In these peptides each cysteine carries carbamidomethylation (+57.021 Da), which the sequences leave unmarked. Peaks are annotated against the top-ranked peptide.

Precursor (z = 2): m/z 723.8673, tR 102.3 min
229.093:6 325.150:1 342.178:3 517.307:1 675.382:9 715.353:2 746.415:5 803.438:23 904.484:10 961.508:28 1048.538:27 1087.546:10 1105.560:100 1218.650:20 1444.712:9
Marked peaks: 517.307 y5 | 675.382 y7 | 746.415 y8 | 803.438 y9 | 904.484 y10 | 961.508 y11 | 1048.538 y12 | 1105.560 y13 | 1218.650 y14 | 229.093 b2 | 342.178 b3 | 1087.546 y13-H2O | 325.150 b3-NH3 | 715.353 precursor-NH3 2+
Best hit: NNLGSGTGAGTATIGR
Confidence in the match: almost certain, 99%
Could also be: none
Calculated monoisotopic mass: 1445.7223 Da; Precursor error: -1.5 ppm; Backbone bonds with an ion: 9 of 15; Species: Physcomitrium patens; Observed mass: 1445.720 Da

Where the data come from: The sample material stems from Physcomitrium patens. Proteins were cut into peptides with trypsin. Mass spectrometer: LTQ Orbitrap Velos.